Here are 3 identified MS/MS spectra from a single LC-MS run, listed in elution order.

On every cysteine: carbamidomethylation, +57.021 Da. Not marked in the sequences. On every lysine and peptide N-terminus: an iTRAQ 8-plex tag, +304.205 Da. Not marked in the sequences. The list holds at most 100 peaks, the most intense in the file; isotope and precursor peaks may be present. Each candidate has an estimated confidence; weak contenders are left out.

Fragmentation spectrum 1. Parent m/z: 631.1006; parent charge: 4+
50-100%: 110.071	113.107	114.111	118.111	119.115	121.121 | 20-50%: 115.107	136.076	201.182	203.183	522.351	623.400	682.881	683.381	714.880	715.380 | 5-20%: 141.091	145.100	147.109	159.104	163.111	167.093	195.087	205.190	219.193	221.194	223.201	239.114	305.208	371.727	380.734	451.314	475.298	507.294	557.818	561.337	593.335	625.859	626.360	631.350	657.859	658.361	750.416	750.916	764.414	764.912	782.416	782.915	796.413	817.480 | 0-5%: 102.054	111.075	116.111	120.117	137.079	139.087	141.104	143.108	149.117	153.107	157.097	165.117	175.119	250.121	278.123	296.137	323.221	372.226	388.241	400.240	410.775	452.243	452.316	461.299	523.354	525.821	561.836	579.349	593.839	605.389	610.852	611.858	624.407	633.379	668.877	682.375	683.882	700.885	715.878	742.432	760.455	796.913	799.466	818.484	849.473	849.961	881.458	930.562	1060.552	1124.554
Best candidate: M[Oxidation]KETAENYLGHTAK
Match confidence: confident, 99%
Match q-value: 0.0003
Stretches of unproven order: K2-E3
What each peak is: 102.054 (imm. E), 110.071 (imm. H), 111.075 (imm. H isotope), 113.107 (tag reporter), 114.111 (tag reporter), 115.107 (tag reporter), 116.111 (tag reporter), 118.111 (tag reporter), 119.115 (tag reporter), 120.117 (tag reporter), 121.121 (tag reporter), 136.076 (imm. Y), 137.079 (imm. Y isotope), 167.093 (int GH-CO), 195.087 (int GH), 305.208 (cleaved tag), 371.727 (y4-H2O^2), 372.226 (y4-H2O^2 isotope), 380.734 (y4^2), 400.240 (y5-H2O^2), 451.314 (y1), 452.243 (b1), 452.316 (y1 isotope), 507.294 (b3^2), 522.351 (y2), 523.354 (y2 isotope), 557.818 (b4^2), 593.335 (b5^2), 593.839 (b5^2 isotope), 605.389 (y3-H2O), 623.400 (y3), 624.407 (y3 isotope), 657.859 (b6^2), 658.361 (b6^2 isotope), 714.880 (b7^2), 715.380 (b7^2 isotope), 715.878 (b7^2 2nd isotope), 742.432 (y4-H2O), 760.455 (y4), 796.413 (b8^2), 796.913 (b8^2 isotope), 799.466 (y5-H2O), 817.480 (y5), 818.484 (y5 isotope), 881.458 (b10^2), 930.562 (y6)

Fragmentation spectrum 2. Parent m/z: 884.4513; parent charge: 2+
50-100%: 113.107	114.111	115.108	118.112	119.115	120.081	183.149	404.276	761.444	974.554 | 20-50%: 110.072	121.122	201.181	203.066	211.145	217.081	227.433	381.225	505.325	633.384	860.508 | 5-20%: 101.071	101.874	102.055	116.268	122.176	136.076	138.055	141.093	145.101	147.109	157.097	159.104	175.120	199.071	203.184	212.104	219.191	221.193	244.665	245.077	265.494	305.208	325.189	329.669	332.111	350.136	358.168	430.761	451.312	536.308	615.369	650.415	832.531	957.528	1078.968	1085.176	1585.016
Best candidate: VTQQVNPIFSDES
Match confidence: confident, 99%
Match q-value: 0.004
Organism: Capra hircus
Stretches of unproven order: P7-S13
What each peak is: 101.071 (imm. Q), 102.055 (imm. E), 113.107 (tag reporter), 114.111 (tag reporter), 115.108 (tag reporter), 118.112 (tag reporter), 119.115 (tag reporter), 121.122 (tag reporter), 217.081 (y2-H2O), 305.208 (cleaved tag), 332.111 (y3-H2O), 358.168 (int TQQ), 404.276 (b1), 505.325 (b2), 615.369 (b3-H2O), 633.384 (b3), 761.444 (b4), 860.508 (b5), 957.528 (b6-NH3), 974.554 (b6)

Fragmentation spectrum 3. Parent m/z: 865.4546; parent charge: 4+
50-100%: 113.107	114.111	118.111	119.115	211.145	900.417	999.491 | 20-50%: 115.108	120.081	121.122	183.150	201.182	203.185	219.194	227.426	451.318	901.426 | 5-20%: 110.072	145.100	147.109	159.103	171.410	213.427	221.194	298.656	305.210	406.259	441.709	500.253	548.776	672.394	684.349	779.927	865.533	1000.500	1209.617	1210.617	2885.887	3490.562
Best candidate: TYDTDVPLVLMNSFNTDEDTKK
Match confidence: fairly confident, 90%
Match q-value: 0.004
Organism: Capra hircus
Stretches of unproven order: Y2-D3, T4-D5, P7-L8, V9-F14, N15-T16, D17-K21
What each peak is: 113.107 (tag reporter), 114.111 (tag reporter), 115.108 (tag reporter), 118.111 (tag reporter), 119.115 (tag reporter), 121.122 (tag reporter), 183.150 (int PL-CO), 211.145 (int PL), 305.210 (cleaved tag), 406.259 (b1), 451.318 (y1), 672.394 (y6^2), 684.349 (b3), 779.927 (y8^2), 900.417 (b5), 901.426 (b5 isotope), 999.491 (b6), 1000.500 (b6 isotope), 1209.617 (b8), 1210.617 (b8 isotope)

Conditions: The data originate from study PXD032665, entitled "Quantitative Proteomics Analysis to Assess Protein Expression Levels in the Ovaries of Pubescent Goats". Source species: Capra hircus. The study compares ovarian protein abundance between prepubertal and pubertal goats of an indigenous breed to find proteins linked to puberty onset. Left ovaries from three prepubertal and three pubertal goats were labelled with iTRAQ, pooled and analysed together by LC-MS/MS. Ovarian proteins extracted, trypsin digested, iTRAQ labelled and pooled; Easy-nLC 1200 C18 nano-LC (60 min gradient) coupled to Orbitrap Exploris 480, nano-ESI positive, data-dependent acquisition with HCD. Cleavage enzyme: trypsin.